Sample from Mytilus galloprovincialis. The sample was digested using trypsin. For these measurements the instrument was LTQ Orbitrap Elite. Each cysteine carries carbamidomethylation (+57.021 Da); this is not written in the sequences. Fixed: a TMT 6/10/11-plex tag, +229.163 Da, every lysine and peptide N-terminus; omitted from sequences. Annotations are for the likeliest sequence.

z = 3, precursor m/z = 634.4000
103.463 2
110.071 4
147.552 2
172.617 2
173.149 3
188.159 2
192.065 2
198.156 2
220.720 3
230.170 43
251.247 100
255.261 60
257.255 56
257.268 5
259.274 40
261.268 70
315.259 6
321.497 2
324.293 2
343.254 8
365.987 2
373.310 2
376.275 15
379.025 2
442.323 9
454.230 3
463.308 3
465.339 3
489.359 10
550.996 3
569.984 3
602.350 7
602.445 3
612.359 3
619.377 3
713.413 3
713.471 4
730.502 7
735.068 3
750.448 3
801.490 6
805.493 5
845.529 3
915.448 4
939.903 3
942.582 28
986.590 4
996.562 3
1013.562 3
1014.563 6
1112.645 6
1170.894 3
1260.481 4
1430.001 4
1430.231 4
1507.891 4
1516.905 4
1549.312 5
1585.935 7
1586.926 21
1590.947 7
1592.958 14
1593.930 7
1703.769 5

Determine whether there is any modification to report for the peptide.
No, there is none to report.

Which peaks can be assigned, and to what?
- 230.170: cleaved tag
- 942.582: y6
- 376.275: y1
- 489.359: y2
- 442.323: b2
- 343.254: b1
- 730.502: y4
- 602.350: b3
- 315.259: a1
- 713.471: y4-NH3
- 845.529: y5
- 602.445: y3

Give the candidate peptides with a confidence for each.
1. LVCKPDQLIK (99%)